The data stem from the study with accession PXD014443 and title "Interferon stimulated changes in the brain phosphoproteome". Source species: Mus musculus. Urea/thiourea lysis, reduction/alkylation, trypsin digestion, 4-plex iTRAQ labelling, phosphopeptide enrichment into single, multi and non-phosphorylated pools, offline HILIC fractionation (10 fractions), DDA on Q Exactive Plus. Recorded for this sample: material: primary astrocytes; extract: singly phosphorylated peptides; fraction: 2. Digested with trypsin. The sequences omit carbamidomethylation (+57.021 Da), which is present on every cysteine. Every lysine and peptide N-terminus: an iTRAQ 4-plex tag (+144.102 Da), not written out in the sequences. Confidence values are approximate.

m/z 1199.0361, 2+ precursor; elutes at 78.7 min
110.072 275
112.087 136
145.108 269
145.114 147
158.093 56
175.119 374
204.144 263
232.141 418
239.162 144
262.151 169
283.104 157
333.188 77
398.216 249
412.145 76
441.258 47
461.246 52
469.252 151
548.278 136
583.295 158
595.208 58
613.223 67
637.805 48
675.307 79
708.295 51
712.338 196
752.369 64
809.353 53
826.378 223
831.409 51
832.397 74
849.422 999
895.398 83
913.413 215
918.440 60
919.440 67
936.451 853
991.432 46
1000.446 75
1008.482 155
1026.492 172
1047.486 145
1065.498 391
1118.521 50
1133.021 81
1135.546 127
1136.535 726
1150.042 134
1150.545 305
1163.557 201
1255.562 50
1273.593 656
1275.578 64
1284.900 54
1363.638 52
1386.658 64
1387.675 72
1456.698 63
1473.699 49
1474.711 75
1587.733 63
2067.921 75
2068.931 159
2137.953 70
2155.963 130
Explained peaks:
ion	m/z
y1	175.12
y2	262.15
y3	333.19
y4	461.25
y5	548.28
y7	752.37
y8	849.42
y9	936.45
y10	1065.50
y11	1136.54
y12	1273.59
y14	1473.70
b1	232.14
y1-17	158.09
y8-18	831.41
y8-17	832.40
y9-18	918.44
y10-18	1047.49
y11-18	1118.52
b3-98	398.22
b4-98	469.25
b5-98	583.30
b6-98	712.34
b7-98	826.38
b8-98	913.41
b9-98	1026.49
b10-98	1163.56
b12-98	1363.64
a1	204.14
parent-98^2+	1150.04
Imm-H	110.07
Imm-R-17	112.09
tag ion	145.11
y9-18 isotope	919.44
parent-98^2+ isotope	1150.55
y14 isotope	1474.71
Best match: SPS(+79.97)ANENSLHAESPGFSQASR (confidence 0.98)
Mods: phosphorylation on S3
Mass error: +2.5 ppm
Matched intensity: 78%
Backbone bonds with an ion: 13 of 20
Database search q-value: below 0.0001
Protein: F-BAR and double SH3 domains protein 2 (Fchsd2, Q3USJ8)
Location: 681-701
Neutral mass: 2396.058 Da
Order not fixed by the main ion series: P2-N7, S8-L9, G15-F16